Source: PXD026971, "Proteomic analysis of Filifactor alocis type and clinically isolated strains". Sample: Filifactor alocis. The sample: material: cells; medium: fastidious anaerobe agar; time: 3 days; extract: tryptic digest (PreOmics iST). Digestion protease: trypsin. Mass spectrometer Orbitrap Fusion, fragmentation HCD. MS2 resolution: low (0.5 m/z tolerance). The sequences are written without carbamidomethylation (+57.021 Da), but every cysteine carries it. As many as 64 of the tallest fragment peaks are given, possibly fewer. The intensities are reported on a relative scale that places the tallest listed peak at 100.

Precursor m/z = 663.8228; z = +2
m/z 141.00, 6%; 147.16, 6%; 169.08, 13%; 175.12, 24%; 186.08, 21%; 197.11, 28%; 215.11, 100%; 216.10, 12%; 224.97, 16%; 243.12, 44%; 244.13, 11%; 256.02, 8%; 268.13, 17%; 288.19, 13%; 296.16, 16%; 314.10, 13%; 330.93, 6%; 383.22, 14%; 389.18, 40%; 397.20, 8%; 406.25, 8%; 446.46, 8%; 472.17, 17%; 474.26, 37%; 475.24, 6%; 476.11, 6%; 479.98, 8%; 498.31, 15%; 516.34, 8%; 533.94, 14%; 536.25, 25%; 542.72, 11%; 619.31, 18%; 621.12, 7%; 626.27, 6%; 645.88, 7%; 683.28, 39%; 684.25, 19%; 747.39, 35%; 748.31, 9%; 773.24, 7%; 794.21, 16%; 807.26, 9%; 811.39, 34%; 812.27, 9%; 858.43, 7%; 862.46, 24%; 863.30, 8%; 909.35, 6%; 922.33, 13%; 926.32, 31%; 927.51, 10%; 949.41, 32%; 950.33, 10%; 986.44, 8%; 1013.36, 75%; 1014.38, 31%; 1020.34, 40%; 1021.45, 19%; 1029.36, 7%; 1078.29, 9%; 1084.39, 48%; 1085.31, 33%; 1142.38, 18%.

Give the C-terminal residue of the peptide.
It is arginine (R).

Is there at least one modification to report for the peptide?
Yes, the peptide is modified: oxidation on M8.

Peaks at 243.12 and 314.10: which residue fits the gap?
The interval measures 70.98 and matches alanine (A), residue mass 71.04.

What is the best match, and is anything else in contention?
- ELASDQFM(ox)TLR (prob. 99%)

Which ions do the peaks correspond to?
175.12: y1 | 215.11: a2 | 224.97: b2-H2O | 243.12: b2 | 288.19: y2 | 296.16: b3-H2O | 314.10: b3 | 383.22: b4-H2O | 389.18: y3 | 397.20: y6-H2O²⁺ | 406.25: y6²⁺ | 536.25: y4 | 542.72: y9²⁺ | 626.27: b6-H2O | 683.28: y5 | 684.25: y5+i | 773.24: b7-H2O | 811.39: y6 | 812.27: y6+i | 909.35: y7-NH3 | 926.32: y7 | 927.51: y7+i | 1013.36: y8 | 1014.38: y8+i | 1084.39: y9 | 1085.31: y9+i

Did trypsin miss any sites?
Missed sites: 0.

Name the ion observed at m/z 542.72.
m/z 542.72 is y9²⁺: the last 9 residues (ASDQFMTLR), charge 2+.

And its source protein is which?
Pyridine nucleotide-disulfide oxidoreductase (HMPREF0389_00598, D6GPH8), residues 471 to 481.

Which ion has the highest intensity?
That peak, m/z 215.11, is a2: the first 2 residues (EL), charge 1+, minus CO.